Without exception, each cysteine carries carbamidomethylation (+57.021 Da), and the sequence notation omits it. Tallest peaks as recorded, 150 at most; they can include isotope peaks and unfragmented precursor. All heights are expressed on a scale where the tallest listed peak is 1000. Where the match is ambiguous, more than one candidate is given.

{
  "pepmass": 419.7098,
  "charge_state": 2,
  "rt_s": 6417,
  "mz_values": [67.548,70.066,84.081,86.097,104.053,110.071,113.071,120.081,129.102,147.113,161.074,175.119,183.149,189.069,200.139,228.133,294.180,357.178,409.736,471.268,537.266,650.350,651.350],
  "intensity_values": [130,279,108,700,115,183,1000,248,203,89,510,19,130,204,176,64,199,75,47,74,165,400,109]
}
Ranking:
- GMLNEFK	0.98
PTMs: none; Chemical formula: C37H59N9O11S; Calculated monoisotopic mass: 837.4055 Da; Intensity explained: 64%; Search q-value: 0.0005; Source protein: Large-conductance mechanosensitive channel (mscL, Q88E23); Protein positions: 2-8; Order not shown by the fragments: G1-M2, N4-E5
Assigned peaks:
  84.08 Imm-K-NH3
  86.10 Imm-L/I
  104.05 Imm-M
  120.08 Imm-F
  129.10 y1-H2O
  147.11 y1
  161.07 a2
  189.07 b2
  200.14 int(LN-CO)
  228.13 int(LN)
  294.18 y2
  357.18 int(LNE)
  537.27 y4
  650.35 y5
  651.35 y5 isotope

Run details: Taxonomy: Pseudomonas putida KT2440. Proteins were proteolysed with trypsin. Measured on LTQ Orbitrap XL.